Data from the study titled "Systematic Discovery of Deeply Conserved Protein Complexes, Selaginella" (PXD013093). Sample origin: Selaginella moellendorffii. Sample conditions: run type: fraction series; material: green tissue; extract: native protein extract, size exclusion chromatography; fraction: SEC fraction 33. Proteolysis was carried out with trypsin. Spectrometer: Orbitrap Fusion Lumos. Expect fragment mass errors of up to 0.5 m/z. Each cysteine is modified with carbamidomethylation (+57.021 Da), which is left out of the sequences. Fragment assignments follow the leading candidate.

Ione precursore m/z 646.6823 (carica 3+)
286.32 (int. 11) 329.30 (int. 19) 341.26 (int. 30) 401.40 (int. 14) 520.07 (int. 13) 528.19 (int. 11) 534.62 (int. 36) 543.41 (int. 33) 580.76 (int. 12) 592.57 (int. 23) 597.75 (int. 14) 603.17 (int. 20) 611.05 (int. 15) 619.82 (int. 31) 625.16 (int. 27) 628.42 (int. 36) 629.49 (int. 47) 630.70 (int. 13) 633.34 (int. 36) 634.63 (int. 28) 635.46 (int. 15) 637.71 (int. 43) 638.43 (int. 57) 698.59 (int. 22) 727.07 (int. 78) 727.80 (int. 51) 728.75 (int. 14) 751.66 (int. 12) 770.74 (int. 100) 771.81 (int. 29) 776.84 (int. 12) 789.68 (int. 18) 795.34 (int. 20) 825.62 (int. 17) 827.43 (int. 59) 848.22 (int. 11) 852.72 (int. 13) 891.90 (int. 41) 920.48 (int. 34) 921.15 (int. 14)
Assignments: y3 = 401.40, y10^2 = 534.62, y11^2 = 592.57, y13^2 = 698.59, y14^2 = 727.07, y15^2 = 770.74, y16^2 = 827.43, y17^2 = 891.90, y18^2 = 920.48, b3 = 286.32, b6 = 543.41, b12^2 = 580.76, b7-H2O = 638.43
Best hit: VGELSGIVDSDSGAHIILR
Probability: 99%
Formula: C83H140N24O29
Mass error: +1.7 ppm
From protein: Peptidyl-prolyl cis-trans isomerase (SELMODRAFT_105619, D8RQS5)